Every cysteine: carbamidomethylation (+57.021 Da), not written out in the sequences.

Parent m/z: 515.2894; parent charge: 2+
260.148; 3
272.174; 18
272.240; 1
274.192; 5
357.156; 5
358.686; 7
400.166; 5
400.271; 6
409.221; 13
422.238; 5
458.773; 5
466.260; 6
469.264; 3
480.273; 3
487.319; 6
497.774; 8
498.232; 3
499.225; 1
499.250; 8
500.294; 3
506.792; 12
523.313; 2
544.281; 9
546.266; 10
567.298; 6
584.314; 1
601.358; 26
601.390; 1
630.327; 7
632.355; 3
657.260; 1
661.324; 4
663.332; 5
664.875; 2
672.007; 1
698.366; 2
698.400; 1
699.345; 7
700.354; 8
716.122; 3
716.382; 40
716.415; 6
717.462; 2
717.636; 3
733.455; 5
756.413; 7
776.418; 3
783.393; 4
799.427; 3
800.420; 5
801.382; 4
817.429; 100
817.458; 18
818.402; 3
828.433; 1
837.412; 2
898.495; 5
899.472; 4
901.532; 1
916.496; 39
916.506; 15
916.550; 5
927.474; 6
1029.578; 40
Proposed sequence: LVTDNSKPR 0.98
PTMs: none
Chemical formula: C43H76N14O15
Calculated mass: 1028.5615 Da
Share of listed intensity explained: 59%
Bond coverage: 6 of 8
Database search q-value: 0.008
Neutral mass: 1028.564 Da
Stretches of unproven order: N5-S6, P8-R9
Labelled peaks: 272.174: y2; 400.271: y3; 601.358: y5; 716.382: y6; 358.686: y6^2+; 817.429: y7; 409.221: y7^2+; 916.496: y8; 630.327: b6; 584.314: y5-NH3; 698.366: y6-H2O; 699.345: y6-NH3; 799.427: y7-H2O; 898.495: y8-H2O; 899.472: y8-NH3; 1029.578: prec

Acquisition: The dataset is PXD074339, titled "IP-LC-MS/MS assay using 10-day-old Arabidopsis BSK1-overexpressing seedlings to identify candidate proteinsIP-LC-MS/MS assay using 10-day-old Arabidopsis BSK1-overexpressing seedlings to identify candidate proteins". Species sampled: Arabidopsis thaliana. Recorded for this sample: material: seedlings; time: 10 days; extract: anti-GFP immunoprecipitation. Enzyme: trypsin. The fragmentation method was CID, and the measurements were made on timsTOF Pro.